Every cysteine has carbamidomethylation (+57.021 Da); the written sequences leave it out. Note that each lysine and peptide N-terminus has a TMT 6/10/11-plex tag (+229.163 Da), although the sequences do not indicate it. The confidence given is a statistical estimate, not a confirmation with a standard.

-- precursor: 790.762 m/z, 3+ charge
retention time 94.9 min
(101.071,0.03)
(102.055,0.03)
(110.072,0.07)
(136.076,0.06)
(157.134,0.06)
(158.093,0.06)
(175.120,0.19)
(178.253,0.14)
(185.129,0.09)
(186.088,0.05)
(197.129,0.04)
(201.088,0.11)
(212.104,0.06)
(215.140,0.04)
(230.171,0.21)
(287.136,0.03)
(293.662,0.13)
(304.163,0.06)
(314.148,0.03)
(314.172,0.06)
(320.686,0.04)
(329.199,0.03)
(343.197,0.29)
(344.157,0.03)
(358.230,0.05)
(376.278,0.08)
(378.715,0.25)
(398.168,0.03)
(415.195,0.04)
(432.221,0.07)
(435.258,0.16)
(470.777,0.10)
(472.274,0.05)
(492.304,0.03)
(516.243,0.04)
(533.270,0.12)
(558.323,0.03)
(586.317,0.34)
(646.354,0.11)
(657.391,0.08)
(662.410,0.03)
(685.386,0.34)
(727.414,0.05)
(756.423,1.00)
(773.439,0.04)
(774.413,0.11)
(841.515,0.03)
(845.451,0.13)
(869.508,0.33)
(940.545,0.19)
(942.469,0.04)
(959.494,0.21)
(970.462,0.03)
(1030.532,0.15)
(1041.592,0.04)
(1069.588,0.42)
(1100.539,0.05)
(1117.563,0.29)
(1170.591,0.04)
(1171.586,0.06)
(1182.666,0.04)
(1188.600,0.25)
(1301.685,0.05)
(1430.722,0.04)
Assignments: 756.423 b5; 1069.588 b8; 586.317 b3; 685.386 b4; 869.508 b6; 343.197 int. QLT; 1117.563 y10; 1188.600 y11; 959.494 y8; 230.171 whole tag; 940.545 b7; 175.120 y1; 1030.532 y9; 845.451 y7; 533.270 y4; 646.354 y5; 774.413 y6; 201.088 int. AE; 185.129 int. AL; 657.391 a4; 432.221 y3; 314.172 int. LAE; 158.093 y1-NH3; 304.163 y2; 157.134 int. AL-CO; 358.230 b1; 472.274 b2; 186.088 int. AN; 1301.685 y12; 1100.539 y10-NH3; 1182.666 b9; 197.129 int. LT-H2O; 942.469 y8-NH3; 415.195 y3-NH3; 215.140 int. LT; 516.243 y4-NH3; 1041.592 a8; 1170.591 y11-H2O; 1430.722 y13; 841.515 a6; 558.323 a3; 102.055 Imm-E; 287.136 y2-NH3; 101.071 Imm-Q; 314.148 int. NAQ; 344.157 int. ASAN
Putative peptide: QNNVALAEIASANAQLTQER
Assignment confidence: confident
Modified residues: only the fixed ones
Elemental formula: C96[13C]4H169N30[15N]O35
Backbone bonds with an ion: 19 of 19
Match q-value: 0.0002
Measured neutral mass: 2369.264 Da
Order not fixed by the main ion series: none

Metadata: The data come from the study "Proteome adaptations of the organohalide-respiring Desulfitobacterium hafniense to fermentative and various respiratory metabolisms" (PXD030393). The sample under study is from Desulfitobacterium hafniense DCB-2. Sample details: strain: DCB-2; material: cells; extract: OFF-Gel peptide fraction; fraction: 02. The digest was prepared with trypsin. Instrument: Orbitrap Fusion Lumos; fragmentation: HCD.